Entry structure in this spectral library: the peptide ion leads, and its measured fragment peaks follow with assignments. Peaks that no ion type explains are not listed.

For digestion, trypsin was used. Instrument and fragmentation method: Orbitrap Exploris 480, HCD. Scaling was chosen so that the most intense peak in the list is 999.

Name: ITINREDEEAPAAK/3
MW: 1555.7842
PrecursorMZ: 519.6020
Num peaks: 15
129.102 999 y1-H2O
130.086 338 y1-NH3
147.112 608 y1
187.143 445 a2
197.128 123 b2-H2O
200.139 136 y2-H2O
201.123 121 y2-NH3
215.138 360 b2
218.149 322 y2
240.133 199 int. APA
386.238 371 y4
457.278 96 y5
615.285 113 y11²⁺
671.831 416 y12²⁺
722.353 561 y13²⁺
Confidence: 99%

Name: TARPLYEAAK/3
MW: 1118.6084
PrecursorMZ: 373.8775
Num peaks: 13
129.102 999 y1-H2O
130.086 370 y1-NH3
136.076 609 imm. Y
145.097 55 y3²⁺
147.113 935 y1
155.082 46 b2-H2O
173.092 50 b2
201.123 138 y2-NH3
218.151 81 y2
329.194 86 b3
509.786 53 y9²⁺
511.337 47 a5
539.329 82 b5
Confidence: 99%

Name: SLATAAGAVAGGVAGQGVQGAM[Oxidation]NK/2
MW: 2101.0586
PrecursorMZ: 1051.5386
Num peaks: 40
129.101 171 y1-H2O
147.111 77 y1
173.091 110 int. AT
173.127 111 a2
201.123 230 b2
244.127 119 y2-NH3
254.148 84 b3-H2O
261.153 125 y2
272.158 136 b3
315.163 81 int. ATAA
355.195 241 b4-H2O
373.204 93 b4
426.231 345 b5-H2O
444.239 128 b5
497.266 233 b6-H2O
515.278 133 b6
536.246 356 y5
554.290 303 b7-H2O
572.295 181 b7
625.327 378 b8-H2O
643.335 309 b8
647.276 196 y6-NH3
664.302 304 y6
724.395 183 b9-H2O
742.410 159 b9
763.372 77 y7
820.390 423 y8
931.422 89 y9-NH3
948.448 93 y9
1005.464 580 y10
1076.504 536 y11
1232.602 264 y13
1272.590 85 y14-NH3
1289.617 826 y14
1343.632 79 y15-NH3
1360.653 999 y15
1459.720 421 y16
1530.756 165 y17
1587.775 399 y18
1658.807 224 y19
Confidence: 99%